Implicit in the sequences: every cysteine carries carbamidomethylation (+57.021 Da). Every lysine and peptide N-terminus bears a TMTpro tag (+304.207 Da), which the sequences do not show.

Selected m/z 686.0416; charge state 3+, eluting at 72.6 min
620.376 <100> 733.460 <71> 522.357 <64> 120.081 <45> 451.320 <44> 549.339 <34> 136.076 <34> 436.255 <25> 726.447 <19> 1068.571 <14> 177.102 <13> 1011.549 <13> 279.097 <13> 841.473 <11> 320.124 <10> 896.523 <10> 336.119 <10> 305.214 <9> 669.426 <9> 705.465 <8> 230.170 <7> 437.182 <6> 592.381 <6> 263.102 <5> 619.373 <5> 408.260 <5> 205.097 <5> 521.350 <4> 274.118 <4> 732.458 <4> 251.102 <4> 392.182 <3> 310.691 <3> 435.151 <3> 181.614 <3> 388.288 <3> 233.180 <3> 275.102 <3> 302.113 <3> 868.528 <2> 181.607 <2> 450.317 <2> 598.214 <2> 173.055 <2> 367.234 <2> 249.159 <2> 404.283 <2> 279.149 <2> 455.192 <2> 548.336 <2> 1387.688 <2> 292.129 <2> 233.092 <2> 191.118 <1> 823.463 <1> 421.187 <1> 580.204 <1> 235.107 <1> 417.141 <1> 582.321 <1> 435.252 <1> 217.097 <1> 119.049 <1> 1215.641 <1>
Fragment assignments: y1 451.32 | y2 522.36 | y3 669.43 | y4 726.45 | y5 841.47 | b1 436.26 | b2 549.34 | b3 620.38 | b4 733.46 | b5 896.52 | b6 1011.55 | b7 1068.57 | b8 1215.64 | b10 1387.69 | y5-H2O 823.46 | a1 408.26 | a3 592.38 | a4 705.47 | a5 868.53 | internal DG 173.06 | internal GF-CO 177.10 | internal GF 205.10 | internal FD-CO 235.11 | internal YD-CO 251.10 | internal FD 263.10 | internal YD 279.10 | internal DGF 320.12 | internal YDG 336.12 | internal IYD 392.18 | internal DGFD 435.15 | imm. F 120.08 | imm. Y 136.08 | intact tag 305.21
What it could be:
1. MLAIYDGFDGFAK, 0.99
Mods: only the fixed ones; Calculated mass: 2055.0996 Da; Mass error: +1.6 ppm; Explained intensity: 88%; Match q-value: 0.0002; Protein match: ATP-dependent 6-phosphofructokinase, platelet type (PFKP, Q01813); Position in protein: 443-455; Organism: Homo sapiens; Precursor neutral mass: 2055.103 Da

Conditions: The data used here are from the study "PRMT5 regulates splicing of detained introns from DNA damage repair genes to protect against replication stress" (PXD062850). Species: Homo sapiens. The protease here was trypsin. Spectra were recorded on Orbitrap Eclipse using HCD fragmentation.